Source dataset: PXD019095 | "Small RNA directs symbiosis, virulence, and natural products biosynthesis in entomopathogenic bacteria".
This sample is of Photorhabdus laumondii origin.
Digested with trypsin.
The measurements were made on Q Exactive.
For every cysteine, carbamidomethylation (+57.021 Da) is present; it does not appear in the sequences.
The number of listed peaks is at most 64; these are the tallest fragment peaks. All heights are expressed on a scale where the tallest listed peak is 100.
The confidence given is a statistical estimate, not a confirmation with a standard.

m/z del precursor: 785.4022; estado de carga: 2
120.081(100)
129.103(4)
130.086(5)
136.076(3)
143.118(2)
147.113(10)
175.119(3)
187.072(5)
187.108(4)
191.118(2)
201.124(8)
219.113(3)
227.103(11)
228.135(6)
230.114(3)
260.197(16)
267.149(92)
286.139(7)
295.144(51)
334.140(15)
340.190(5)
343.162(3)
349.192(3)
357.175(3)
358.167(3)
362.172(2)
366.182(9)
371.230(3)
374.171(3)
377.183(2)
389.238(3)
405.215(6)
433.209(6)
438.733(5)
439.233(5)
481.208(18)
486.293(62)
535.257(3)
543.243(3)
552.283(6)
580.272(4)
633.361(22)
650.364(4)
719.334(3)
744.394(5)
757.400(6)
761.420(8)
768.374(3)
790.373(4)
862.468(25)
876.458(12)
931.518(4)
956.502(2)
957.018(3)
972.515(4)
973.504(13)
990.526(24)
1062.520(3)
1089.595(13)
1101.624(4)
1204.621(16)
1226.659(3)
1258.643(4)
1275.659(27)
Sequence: FFADVQTQFPEIK
Confidence: 99%
Modifications: none; Chemical formula: C75H108N16O21; Precursor error: +1.5 ppm; Matched intensity: 86%; Observed mass: 1568.790 Da; Residues whose order the peaks leave open: none
Peak assignments: 120.081: imm. F | 129.103: y1-H2O | 130.086: y1-NH3 | 147.113: y1 | 187.072: internal-AD | 191.118: internal-FA-CO | 219.113: internal-FA | 227.103: internal-PE | 228.135: internal-VQ | 230.114: internal-QT | 260.197: y2 | 267.149: a2 | 286.139: internal-ADV | 295.144: b2 | 334.140: internal-FAD | 340.190: internal-PEI | 343.162: internal-DVQ | 358.167: internal-QTQ | 366.182: b3 | 371.230: y3-H2O | 374.171: internal-FPE | 377.183: internal-TQF | 389.238: y3 | 433.209: internal-FADV | 481.208: b4 | 486.293: y4 | 552.283: a5 | 580.272: b5 | 633.361: y5 | 744.394: y6-NH3 | 761.420: y6 | 862.468: y7 | 972.515: y8-H2O | 973.504: y8-NH3 | 990.526: y8 | 1089.595: y9 | 1204.621: y10 | 1258.643: y11-NH3 | 1275.659: y11